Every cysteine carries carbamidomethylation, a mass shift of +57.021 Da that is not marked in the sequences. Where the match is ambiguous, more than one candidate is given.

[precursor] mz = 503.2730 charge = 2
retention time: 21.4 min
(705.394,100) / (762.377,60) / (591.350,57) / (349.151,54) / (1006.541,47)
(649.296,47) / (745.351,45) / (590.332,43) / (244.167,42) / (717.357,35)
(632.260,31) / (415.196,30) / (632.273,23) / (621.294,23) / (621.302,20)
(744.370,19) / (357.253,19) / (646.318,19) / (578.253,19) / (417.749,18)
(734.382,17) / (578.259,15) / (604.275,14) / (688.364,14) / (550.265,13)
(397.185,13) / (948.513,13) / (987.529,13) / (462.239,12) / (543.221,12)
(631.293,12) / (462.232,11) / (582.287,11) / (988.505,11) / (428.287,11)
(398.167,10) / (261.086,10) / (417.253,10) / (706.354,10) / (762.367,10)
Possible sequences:
1. GDKNYALPK [high, 99%]
PTMs: none
Formula: C45H72N12O14
Calculated monoisotopic mass: 1004.5291 Da
Error: +2.3 ppm
Bonds covered: 7 of 8
Order not shown by the fragments: P8-K9
Marked peaks: 244.167 (y2), 357.253 (y3), 428.287 (y4), 591.350 (y5), 705.394 (y6), 417.253 (y7++), 948.513 (y8), 415.196 (b4), 578.259 (b5), 649.296 (b6), 762.377 (b7), 688.364 (y6-NH3), 397.185 (b4-H2O), 398.167 (b4-NH3), 631.293 (b6-H2O), 632.273 (b6-NH3), 744.370 (b7-H2O), 745.351 (b7-NH3), 550.265 (a5), 621.302 (a6), 734.382 (a7), 349.151 (int(NYA)), 462.239 (int(NYAL))

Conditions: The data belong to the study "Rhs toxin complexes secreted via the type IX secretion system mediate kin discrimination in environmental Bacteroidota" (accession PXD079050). The sample was taken from Chryseobacterium nematophagum. Sample conditions: material: culture supernatant (secreted proteins); time: overnight culture; extract: TCA precipitation. Digestion: trypsin. For these measurements the instrument was timsTOF HT.